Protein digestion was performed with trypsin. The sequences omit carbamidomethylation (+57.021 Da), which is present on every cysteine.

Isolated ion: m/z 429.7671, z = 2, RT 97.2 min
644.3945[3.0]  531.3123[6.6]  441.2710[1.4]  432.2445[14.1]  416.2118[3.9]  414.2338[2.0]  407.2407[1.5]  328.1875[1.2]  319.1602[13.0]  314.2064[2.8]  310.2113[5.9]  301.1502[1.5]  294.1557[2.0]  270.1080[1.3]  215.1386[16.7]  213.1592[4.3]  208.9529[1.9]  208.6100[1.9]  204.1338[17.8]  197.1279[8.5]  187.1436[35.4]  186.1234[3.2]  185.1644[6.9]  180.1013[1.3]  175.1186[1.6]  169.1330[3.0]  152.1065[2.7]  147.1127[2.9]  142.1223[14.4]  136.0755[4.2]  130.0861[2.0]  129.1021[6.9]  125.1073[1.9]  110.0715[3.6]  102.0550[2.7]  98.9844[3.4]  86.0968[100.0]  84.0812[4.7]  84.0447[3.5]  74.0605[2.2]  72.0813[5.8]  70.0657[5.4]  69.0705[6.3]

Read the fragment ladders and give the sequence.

The neutral mass is 857.520 Da for the 2+ precursor at m/z 429.7671.

In the y series, reading runs from the C-terminus and begins at water plus a proton (19.018):
y1 147.1127: +128.0949 = K
y2 204.1338: +57.0211 = G
y3 319.1602: +115.0264 = D
y4 432.2445: +113.0843 = L/I
y5 531.3123: +99.0678 = V
y6 644.3945: +113.0822 = L/I
Mass difference, last y ion to MH+: 214.13 = a mass that would fit L/I + T

Result: [214.13]LVLDGK, incomplete where a mass is shown. L stands for leucine or isoleucine, which have the same mass.

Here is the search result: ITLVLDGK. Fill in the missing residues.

214.13 Da is IT, whose residues add up to 214.132.
Peptide mass: 857.522 Da (calculated).

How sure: 99%
Fragment matches:
mz,ion
147.1127,y1
204.1338,y2
319.1602,y3
432.2445,y4
531.3123,y5
644.3945,y6
215.1386,b2
129.1021,y1-H2O
130.0861,y1-NH3
186.1234,y2-H2O
301.1502,y3-H2O
414.2338,y4-H2O
197.1279,b2-H2O
310.2113,b3-H2O
187.1436,a2
185.1644,LV-CO internal
213.1592,LV internal
314.2064,TLV internal
328.1875,VLD internal
441.2710,LVLD internal
72.0813,imm. V
74.0605,imm. T
84.0812,imm. K-NH3
86.0968,imm. L/I